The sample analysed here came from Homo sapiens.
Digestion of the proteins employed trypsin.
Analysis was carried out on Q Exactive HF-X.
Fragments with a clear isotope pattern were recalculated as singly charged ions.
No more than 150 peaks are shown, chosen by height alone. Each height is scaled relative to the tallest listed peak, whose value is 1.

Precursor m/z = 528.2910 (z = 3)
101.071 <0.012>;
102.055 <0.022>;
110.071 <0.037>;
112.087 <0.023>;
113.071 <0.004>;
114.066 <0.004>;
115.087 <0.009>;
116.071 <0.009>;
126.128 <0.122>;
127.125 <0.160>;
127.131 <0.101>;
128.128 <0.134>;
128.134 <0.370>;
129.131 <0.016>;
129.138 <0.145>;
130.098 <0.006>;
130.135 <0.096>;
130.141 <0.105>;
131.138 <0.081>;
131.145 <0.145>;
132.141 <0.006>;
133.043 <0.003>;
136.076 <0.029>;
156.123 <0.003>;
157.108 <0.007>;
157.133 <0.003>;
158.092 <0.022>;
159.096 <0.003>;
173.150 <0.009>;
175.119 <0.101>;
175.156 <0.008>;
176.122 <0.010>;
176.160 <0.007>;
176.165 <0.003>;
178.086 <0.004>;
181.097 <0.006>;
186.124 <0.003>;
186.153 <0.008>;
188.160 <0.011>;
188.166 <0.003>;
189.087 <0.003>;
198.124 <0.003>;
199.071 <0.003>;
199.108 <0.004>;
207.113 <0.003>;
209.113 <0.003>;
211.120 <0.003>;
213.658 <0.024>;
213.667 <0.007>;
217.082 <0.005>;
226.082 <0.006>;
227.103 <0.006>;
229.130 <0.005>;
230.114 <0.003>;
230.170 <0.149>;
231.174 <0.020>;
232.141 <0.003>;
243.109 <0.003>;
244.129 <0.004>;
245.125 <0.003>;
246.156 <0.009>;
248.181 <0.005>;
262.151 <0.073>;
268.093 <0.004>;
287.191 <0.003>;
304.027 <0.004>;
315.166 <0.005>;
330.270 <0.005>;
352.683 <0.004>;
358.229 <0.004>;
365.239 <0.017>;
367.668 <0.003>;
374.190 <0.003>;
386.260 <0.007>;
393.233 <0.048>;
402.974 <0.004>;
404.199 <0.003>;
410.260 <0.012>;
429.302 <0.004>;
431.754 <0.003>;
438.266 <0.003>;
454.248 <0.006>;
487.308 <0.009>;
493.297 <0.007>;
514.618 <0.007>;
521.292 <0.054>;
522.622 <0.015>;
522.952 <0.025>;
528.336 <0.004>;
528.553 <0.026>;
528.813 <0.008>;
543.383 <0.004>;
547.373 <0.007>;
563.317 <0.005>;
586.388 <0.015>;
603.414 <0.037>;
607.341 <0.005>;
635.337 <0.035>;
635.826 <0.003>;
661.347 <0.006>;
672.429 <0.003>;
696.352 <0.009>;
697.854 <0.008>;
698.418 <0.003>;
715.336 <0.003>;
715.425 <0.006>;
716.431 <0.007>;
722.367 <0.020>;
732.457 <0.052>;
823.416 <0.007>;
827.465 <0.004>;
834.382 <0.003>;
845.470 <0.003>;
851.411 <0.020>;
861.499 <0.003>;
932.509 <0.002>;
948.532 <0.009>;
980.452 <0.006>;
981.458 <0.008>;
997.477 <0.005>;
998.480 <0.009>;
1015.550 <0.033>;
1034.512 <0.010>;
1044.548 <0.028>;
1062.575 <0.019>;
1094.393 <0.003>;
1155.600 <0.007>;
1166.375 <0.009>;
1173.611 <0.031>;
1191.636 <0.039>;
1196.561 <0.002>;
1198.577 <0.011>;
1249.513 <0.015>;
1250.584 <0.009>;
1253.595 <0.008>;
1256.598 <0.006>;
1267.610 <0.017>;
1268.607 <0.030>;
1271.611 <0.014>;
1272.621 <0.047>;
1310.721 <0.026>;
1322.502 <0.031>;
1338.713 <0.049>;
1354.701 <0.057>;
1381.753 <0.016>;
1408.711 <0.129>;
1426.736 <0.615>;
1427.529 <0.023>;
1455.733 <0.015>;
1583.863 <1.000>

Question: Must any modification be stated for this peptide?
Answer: Yes, specifically a TMT 6/10/11-plex tag on the N-terminus and a TMT 6/10/11-plex tag on K7.

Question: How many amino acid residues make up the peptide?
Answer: 9 amino acid residues.

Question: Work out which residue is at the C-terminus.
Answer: Arginine, written R.

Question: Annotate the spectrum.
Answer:
- imm Q, 101.07
- imm E, 102.06
- imm R-NH3, 112.09
- reporter, 126.13
- reporter, 127.13
- reporter, 127.13
- reporter, 128.13
- reporter, 128.13
- reporter, 129.13
- reporter, 129.14
- reporter, 130.14
- reporter, 130.14
- reporter, 131.14
- reporter, 131.15
- reporter iso1, 132.14
- imm Y, 136.08
- y1-H2O, 157.11
- y1-NH3, 158.09
- y1-NH3 iso1, 159.10
- y1, 175.12
- y1 iso1, 176.12
- y2-NH3, 229.13
- whole tag, 230.17
- whole tag iso1, 231.17
- y2, 246.16
- a1, 365.24
- b1, 393.23
- a2, 493.30
- b2, 521.29
- y3-NH3, 586.39
- y3, 603.41
- a3, 607.34
- b3, 635.34
- y4-NH3, 715.43
- b4, 722.37
- y4, 732.46
- a5, 823.42
- b5-NH3, 834.38
- b5, 851.41
- y5, 861.50
- y6, 948.53
- b6, 980.45
- b6 iso1, 981.46
- y7, 1062.58
- y8-NH3, 1173.61

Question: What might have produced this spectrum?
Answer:
  (tmt)-YQNSEEK(tmt)AR	99%